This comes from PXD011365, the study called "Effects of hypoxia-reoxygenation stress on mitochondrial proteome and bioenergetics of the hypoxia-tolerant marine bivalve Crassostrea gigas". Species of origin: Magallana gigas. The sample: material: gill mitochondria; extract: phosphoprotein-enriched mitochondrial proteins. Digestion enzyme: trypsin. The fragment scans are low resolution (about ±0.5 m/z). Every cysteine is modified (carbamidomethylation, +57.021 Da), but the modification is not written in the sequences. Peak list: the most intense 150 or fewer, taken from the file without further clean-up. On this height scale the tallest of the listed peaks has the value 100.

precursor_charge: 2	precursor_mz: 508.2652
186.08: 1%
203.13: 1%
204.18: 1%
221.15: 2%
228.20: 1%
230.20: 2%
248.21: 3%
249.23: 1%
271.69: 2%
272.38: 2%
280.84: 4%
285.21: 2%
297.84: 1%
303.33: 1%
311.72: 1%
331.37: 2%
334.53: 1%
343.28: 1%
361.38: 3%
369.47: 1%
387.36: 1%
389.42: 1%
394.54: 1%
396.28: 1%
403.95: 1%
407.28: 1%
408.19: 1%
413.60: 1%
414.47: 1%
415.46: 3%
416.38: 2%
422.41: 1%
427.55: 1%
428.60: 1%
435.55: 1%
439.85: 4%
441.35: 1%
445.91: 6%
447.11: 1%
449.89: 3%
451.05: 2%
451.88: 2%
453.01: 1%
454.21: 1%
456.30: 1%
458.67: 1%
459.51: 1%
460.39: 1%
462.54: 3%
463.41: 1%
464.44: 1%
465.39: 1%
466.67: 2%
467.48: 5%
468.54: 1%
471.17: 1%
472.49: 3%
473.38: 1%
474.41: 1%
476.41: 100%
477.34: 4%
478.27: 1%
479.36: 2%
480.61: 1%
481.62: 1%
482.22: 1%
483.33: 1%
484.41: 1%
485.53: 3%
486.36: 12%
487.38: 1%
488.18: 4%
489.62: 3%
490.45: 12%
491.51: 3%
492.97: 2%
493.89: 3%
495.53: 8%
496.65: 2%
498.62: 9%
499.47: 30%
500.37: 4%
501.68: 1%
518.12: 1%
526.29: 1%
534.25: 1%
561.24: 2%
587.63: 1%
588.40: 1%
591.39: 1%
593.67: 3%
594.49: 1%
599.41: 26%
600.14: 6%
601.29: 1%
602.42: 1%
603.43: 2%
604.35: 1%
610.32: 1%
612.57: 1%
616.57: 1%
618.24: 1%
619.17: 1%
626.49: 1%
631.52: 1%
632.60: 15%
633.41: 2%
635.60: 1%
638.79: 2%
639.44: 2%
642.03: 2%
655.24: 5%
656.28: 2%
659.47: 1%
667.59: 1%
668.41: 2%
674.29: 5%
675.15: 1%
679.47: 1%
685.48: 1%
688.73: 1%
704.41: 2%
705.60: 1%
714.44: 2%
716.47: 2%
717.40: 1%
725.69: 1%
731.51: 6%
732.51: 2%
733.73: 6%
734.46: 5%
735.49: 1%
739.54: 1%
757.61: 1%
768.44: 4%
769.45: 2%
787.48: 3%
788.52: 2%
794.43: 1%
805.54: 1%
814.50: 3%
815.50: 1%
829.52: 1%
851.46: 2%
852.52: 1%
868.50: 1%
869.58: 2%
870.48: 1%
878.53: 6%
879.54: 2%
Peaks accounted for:
ion	m/z
y2	248.21
b2	285.21
y3	361.38
y7^2+	439.85
y4	490.45
y4 13C	491.51
p-H2O^2+	499.47
y6	731.51
y6 13C	732.51
b6	768.44
b6 13C	769.45
y7	878.53
y7 13C	879.54
Call: HM[Oxidation]QIELTK (99%)
Chemical formula: C43H74N12O14S; Explained intensity: 17%; Bond coverage: 5 of 7; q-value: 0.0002; Order not fixed by the main ion series: Q3-I4, T7-K8